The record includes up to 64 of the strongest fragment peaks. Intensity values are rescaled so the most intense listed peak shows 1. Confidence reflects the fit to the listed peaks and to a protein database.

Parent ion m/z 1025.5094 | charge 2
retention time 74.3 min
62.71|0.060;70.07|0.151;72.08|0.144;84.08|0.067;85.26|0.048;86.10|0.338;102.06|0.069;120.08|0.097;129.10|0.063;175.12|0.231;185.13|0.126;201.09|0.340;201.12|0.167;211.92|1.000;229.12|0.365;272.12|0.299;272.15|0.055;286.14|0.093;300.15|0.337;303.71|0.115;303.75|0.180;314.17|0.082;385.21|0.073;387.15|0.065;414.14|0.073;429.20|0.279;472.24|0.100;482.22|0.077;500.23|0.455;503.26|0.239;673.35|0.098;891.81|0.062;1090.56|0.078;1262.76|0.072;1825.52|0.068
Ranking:
* DLAEAIGDLTNTYGINVDR (high)
Mods: none
Elemental formula: C87H140N24O33
Monoisotopic mass: 2049.0015 Da
Precursor mass error: +1.4 ppm
Intensity explained: 63%
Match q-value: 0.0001
Marked peaks:
62.71|0.060 = unassigned;70.07|0.151 = unassigned;72.08|0.144 = V immonium;84.08|0.067 = unassigned;85.26|0.048 = unassigned;86.10|0.338 = L/I immonium;102.06|0.069 = E immonium;120.08|0.097 = unassigned;129.10|0.063 = unassigned;175.12|0.231 = y1;185.13|0.126 = internal LA;201.09|0.340 = internal AE;201.12|0.167 = a2;211.92|1.000 = unassigned;229.12|0.365 = b2;272.12|0.299 = internal AEA;272.15|0.055 = unassigned;286.14|0.093 = internal IGD;300.15|0.337 = b3;303.71|0.115 = unassigned;303.75|0.180 = unassigned;314.17|0.082 = internal LAE;385.21|0.073 = internal LAEA;387.15|0.065 = unassigned;414.14|0.073 = unassigned;429.20|0.279 = b4;472.24|0.100 = a5;482.22|0.077 = b5-H2O;500.23|0.455 = b5;503.26|0.239 = y4;673.35|0.098 = y6;891.81|0.062 = unassigned;1090.56|0.078 = unassigned;1262.76|0.072 = unassigned;1825.52|0.068 = unassigned

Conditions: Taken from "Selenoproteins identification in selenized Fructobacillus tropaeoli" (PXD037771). Derived from Fructobacillus tropaeoli. Experimental condition: strain: CRL 2034; material: cell-free extract; medium: MRSf; time: 24 h growth; extract: size-exclusion chromatography selenium peak fraction, trypsin digest. Protease: trypsin. The fragmentation method was HCD, and the measurements were made on Q Exactive HF.